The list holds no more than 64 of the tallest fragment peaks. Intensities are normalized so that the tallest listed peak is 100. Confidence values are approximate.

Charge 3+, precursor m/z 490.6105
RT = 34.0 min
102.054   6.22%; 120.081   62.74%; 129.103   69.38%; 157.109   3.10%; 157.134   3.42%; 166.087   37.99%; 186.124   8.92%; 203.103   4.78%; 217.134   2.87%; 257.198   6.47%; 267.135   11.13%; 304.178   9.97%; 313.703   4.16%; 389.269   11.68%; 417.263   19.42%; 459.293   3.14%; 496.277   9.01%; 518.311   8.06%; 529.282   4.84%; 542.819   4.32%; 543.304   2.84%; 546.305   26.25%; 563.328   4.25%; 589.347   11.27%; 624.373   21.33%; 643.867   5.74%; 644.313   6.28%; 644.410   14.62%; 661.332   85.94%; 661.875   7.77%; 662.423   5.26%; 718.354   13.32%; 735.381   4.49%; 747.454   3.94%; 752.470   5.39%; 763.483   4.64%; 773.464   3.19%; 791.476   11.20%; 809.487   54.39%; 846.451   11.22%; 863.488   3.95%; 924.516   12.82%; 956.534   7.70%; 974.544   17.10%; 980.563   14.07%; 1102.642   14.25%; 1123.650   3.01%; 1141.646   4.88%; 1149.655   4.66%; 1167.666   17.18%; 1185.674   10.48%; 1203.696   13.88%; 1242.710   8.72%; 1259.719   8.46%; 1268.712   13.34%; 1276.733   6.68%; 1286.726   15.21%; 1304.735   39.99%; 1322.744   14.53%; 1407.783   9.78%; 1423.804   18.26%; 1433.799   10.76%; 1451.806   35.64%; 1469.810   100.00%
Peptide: RFIEDGKKKTTF
ID confidence: 99%
Chemical formula: C67H108N18O19
Error: +4.0 ppm
Explained intensity: 68%
Bonds covered: 10 of 11
Neutral mass: 1468.810 Da
Residues the ladder does not order: R1-F2
Annotation: 102.054 (E immonium) | 120.081 (F immonium) | 166.087 (y(1)) | 186.124 (internal-GK) | 203.103 (internal-TT) | 257.198 (internal-KK) | 267.135 (y(2)) | 304.178 (b(2)) | 389.269 (a(3)) | 417.263 (b(3)) | 459.293 (internal-KKTT) | 496.277 (y(4)) | 518.311 (a(4)) | 529.282 (b(4)-NH3) | 542.819 (b(9)-H2O(2+)) | 546.305 (b(4)) | 624.373 (y(5)) | 643.867 (b(11)-H2O(2+)) | 661.332 (b(5)) | 718.354 (b(6)) | 752.470 (y(6)) | 791.476 (y(7)-H2O) | 809.487 (y(7)) | 846.451 (b(7)) | 924.516 (y(8)) | 956.534 (b(8)-H2O) | 974.544 (b(8)) | 1102.642 (b(9)) | 1185.674 (b(10)-H2O) | 1203.696 (b(10)) | 1276.733 (a(11)) | 1286.726 (b(11)-H2O) | 1304.735 (b(11)) | 1469.810 (precursor)

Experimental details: organism=Homo sapiens. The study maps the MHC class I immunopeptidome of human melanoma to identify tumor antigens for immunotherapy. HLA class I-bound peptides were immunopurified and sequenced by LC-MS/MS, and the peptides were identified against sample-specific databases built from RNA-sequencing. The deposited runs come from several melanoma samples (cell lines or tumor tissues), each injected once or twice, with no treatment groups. Recorded for this sample: extract: MHC class I immunoprecipitated peptides. Undigested sample; no protease applied. Spectrometer: orbitrap.